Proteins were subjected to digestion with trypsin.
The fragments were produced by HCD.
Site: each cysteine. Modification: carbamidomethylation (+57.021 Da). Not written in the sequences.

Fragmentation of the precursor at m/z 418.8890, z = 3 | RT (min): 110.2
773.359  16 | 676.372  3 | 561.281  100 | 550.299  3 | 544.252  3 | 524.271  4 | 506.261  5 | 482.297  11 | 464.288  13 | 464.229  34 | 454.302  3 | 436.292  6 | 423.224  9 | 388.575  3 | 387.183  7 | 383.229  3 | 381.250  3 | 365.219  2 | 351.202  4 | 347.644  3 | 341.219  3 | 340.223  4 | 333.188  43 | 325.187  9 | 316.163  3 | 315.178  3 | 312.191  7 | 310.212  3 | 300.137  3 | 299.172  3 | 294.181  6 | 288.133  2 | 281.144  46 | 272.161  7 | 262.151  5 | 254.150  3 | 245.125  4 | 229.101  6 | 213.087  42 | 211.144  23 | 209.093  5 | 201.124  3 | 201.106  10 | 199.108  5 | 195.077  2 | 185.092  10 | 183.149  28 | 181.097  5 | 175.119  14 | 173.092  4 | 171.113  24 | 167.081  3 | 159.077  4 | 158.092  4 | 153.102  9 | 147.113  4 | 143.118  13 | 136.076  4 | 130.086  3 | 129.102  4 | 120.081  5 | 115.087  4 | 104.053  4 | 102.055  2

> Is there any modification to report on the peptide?
No modifications to list.

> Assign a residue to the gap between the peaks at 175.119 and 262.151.
The separation is 87.032, consistent with serine (S) at residue mass 87.032.

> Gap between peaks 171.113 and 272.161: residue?
The spacing comes out at 101.048. That corresponds to threonine (T), residue mass 101.048.

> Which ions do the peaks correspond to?
y(1) 175.119
y(2) 262.151
y(3) 333.188
y(4) 464.229
y(5) 561.281
y(5)²⁺ 281.144
y(7) 773.359
y(7)²⁺ 387.183
b(2) 171.113
b(3) 272.161
b(5) 482.297
y(1)-NH3 158.092
y(2)-NH3 245.125
y(3)-H2O 315.178
y(3)-NH3 316.163
y(5)-NH3 544.252
b(2)-H2O 153.102
b(3)-H2O 254.150
b(4)-H2O 351.202
b(5)-H2O 464.288
b(7)-H2O 676.372
a(2) 143.118
a(5) 454.302
int(AS) 159.077
int(AT) 173.092
int(TP-H2O) 181.097
int(PL-CO) 183.149
int(PD-CO) 185.092
int(TP) 199.108
int(PM-CO) 201.106
int(PL) 211.144
int(PD) 213.087
int(PM) 229.101
int(TPL-H2O) 294.181
int(PMA) 300.137
int(TPL) 312.191
int(ATPL) 383.229
int(PLPD) 423.224
Imm-M 104.053

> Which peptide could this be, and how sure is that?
{"VATPLPDPMASR": "99%"}

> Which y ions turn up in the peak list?
y1, y2, y3, y4, y5 and y7.